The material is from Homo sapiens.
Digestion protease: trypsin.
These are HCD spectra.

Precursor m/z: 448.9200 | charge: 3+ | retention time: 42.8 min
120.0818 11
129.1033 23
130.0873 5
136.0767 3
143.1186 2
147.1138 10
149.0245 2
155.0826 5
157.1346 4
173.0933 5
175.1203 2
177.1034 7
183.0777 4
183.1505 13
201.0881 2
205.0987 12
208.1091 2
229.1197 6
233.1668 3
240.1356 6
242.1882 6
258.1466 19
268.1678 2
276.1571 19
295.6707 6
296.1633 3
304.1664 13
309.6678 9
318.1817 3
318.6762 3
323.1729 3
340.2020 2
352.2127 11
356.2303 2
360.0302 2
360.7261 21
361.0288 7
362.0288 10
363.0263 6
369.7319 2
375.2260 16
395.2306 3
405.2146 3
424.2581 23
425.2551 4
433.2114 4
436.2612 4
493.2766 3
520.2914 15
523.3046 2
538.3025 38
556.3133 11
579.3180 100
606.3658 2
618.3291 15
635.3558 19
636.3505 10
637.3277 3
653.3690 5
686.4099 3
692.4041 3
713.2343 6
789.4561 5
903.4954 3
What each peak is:
120.0818	Imm-F
129.1033	y1-H2O
130.0873	y1-NH3
147.1138	y1
173.0933	a2
177.1034	int(GF-CO)
183.0777	b2-H2O
201.0881	b2
205.0987	int(GF)
229.1197	int(VE)
242.1882	int(LK)
258.1466	y2-H2O
268.1678	int(PIG)
276.1571	y2
296.1633	b3-H2O
304.1664	int(GFV)
318.1817	b6-H2O(2+)
318.6762	b6-NH3(2+)
340.2020	int(KNP)
356.2303	int(LKN)
375.2260	y3
395.2306	y7(2+)
424.2581	b4-H2O
433.2114	int(GFVE)
538.3025	b5-H2O
556.3133	b5
579.3180	y5
635.3558	b6-H2O
653.3690	b6
692.4041	y6
789.4561	y7
903.4954	y8
Sequences that fit:
- EALKNPIGFVEK (90%)
Modified residues: none
Formula: C62H101N15O18
Monoisotopic mass: 1343.7449 Da
Error: -5.0 ppm
Bonds covered: 8 of 11
Source protein: ZZ-type zinc finger-containing protein 3 (ZZZ3, Q8IYH5)
Position in protein: 533-544
Species: Homo sapiens
Neutral mass: 1343.738 Da
Order taken from the database: E1-A2, L3-K4, G8-F9